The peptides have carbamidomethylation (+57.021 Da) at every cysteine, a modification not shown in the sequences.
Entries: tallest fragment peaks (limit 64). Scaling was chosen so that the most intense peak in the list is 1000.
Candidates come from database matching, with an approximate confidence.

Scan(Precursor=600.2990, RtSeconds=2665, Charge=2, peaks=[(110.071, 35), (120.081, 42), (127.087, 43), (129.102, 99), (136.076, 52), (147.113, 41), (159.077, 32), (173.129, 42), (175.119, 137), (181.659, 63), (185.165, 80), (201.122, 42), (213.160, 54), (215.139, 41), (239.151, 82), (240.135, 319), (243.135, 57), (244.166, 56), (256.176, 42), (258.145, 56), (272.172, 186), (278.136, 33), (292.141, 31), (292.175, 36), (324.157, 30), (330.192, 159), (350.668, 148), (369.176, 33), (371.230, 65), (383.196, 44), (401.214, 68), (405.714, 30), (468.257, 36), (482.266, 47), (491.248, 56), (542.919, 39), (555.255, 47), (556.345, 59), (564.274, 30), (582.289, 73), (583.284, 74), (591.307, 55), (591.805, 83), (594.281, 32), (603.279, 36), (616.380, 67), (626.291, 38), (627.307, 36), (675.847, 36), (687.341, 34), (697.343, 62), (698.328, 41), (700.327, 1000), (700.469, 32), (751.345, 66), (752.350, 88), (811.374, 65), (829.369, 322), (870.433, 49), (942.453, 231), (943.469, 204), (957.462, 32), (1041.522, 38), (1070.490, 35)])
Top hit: GTVLEPSDEPR (very strong)
Modifications: none; Monoisotopic mass: 1198.5830 Da; Error: +0.4 ppm; Share of listed intensity explained: 55%; Bond coverage: 8 of 10; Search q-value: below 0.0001; Species: Mycobacterium tuberculosis; Order not fixed by the main ion series: G1-T2, S7-D8
Ion assignments:
y(1)	175.119
y(2)	272.172
y(3)	401.214
y(5)	603.279
y(6)	700.327
y(6)++	350.668
y(7)	829.369
y(8)	942.453
y(9)	1041.522
b(2)	159.077
b(3)	258.145
b(4)	371.230
b(3)-H2O	240.135
b(5)-H2O	482.266
internal TV-CO	173.129
internal VL-CO	185.165
internal TV	201.122
internal VL	213.160
internal LE-CO	215.139
internal LE	243.135

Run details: Taxonomy: Mycobacterium tuberculosis H37Rv. Enzyme used for proteolysis: trypsin. Instrument used: Orbitrap Eclipse.